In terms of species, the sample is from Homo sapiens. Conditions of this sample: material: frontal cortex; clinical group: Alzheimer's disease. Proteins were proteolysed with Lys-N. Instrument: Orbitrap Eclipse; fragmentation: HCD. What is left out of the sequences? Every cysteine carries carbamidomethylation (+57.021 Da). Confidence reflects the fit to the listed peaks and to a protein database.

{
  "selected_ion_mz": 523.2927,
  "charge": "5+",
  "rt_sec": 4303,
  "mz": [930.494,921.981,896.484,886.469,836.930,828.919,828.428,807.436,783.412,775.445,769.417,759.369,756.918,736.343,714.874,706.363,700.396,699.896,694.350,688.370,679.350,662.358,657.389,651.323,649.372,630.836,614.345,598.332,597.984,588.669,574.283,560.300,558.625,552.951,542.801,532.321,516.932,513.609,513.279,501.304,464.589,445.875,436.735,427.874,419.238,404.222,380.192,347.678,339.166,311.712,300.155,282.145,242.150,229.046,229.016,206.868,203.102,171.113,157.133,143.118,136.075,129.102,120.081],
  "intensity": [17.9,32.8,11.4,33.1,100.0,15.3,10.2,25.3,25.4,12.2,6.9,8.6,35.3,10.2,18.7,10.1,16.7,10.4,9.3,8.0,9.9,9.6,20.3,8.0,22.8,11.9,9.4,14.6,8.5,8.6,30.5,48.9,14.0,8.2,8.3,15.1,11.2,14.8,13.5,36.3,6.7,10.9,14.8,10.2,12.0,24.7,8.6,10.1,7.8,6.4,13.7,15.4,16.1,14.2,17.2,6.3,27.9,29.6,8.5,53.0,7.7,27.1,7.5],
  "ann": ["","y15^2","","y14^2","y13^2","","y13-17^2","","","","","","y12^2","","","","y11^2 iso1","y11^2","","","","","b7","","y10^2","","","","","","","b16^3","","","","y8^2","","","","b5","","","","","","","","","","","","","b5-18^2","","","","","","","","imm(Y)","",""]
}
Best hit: KTTGLVGLAVCNTPHERLRILYT
P(correct): 0.90
Modifications: only the fixed ones
Formula: C115H194N34O33S
Mass error: +0.1 ppm
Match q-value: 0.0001
Protein: NADH dehydrogenase [ubiquinone] 1 alpha subcomplex subunit 5 (NDUFA5, Q16718)
Position in protein: 7-29
Taxon: Homo sapiens
Measured neutral mass: 2611.427 Da
Order not shown by the fragments: K1-L5, V6-G7, P14-H15, R17-T23